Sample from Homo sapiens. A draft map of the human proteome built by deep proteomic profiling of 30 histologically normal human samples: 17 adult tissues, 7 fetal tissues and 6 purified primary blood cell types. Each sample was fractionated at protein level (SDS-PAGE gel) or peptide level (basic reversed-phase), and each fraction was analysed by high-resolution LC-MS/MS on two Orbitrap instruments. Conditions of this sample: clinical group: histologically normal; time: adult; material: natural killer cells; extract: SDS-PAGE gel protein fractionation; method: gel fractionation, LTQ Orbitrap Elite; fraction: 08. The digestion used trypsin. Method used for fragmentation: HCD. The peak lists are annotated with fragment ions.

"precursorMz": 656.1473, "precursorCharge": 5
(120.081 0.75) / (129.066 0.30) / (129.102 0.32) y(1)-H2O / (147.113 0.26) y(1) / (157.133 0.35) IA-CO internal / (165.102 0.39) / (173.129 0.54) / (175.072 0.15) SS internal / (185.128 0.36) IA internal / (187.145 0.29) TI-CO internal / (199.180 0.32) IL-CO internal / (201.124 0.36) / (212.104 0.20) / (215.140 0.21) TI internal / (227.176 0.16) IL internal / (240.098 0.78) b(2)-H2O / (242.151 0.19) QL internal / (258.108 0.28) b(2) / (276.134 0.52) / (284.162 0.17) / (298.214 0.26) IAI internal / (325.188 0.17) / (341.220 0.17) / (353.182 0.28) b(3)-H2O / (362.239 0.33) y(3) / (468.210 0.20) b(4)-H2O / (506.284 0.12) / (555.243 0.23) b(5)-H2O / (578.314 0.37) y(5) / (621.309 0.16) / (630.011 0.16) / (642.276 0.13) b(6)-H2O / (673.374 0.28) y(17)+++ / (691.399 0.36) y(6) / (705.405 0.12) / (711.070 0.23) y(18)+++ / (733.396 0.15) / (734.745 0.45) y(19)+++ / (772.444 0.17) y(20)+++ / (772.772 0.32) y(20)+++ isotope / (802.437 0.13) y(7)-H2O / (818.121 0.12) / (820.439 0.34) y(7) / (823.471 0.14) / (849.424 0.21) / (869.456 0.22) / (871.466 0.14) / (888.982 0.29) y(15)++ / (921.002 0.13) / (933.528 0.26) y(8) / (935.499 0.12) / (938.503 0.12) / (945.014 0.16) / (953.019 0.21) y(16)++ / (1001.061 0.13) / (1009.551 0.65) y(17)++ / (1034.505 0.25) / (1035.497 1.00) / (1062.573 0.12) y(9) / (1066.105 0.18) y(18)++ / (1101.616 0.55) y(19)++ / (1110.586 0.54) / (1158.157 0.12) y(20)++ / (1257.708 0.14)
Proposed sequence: EQLDSSNSTIAILQTEKDKLELEITDSKK (confidence 99%)
Mods: none
Explained intensity: 57%
Precursor neutral mass: 3275.700 Da